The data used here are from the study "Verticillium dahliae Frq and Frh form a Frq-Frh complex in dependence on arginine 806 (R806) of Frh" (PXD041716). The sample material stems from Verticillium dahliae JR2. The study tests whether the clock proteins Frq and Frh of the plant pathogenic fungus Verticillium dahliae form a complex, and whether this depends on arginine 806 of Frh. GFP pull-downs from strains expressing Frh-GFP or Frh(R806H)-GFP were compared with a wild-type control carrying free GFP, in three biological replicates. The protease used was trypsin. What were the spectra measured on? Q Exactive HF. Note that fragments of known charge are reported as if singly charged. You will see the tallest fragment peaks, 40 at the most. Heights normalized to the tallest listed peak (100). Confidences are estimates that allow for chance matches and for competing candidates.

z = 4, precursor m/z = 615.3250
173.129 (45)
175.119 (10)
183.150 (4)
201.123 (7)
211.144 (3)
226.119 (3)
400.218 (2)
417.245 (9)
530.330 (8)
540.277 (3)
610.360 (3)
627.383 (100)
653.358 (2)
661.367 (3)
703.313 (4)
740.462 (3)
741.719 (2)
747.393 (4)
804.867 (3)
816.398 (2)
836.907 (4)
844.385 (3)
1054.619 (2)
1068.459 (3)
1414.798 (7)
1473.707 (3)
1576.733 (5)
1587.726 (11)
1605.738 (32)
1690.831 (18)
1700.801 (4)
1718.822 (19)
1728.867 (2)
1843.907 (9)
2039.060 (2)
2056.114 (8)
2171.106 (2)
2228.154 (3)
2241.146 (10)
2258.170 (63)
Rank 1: SLSDQDRELPQISNLLPLLER, carrying a sodium ion in place of a proton (+21.982 Da) at an undetermined site
Certainty: 90%
Not ruled out: none
Matched peaks:
  175.119 y1
  417.245 y3
  530.330 y4
  627.383 y5
  740.462 y6
  1054.619 y9
  2056.114 y17
  2171.106 y18
  2258.170 y19
  201.123 b2
  1605.738 b14
  1718.822 b15
  400.218 y3-17
  610.360 y5-17
  2039.060 y17-17
  2241.146 y19-17
  1473.707 b13-18
  1587.726 b14-18
  1700.801 b15-18
  173.129 a2
  1690.831 a15
  183.150 int. LP-28
  211.144 int. LP
  226.119 int. PQ
  540.277 int. PQISN
  653.358 int. PQISNL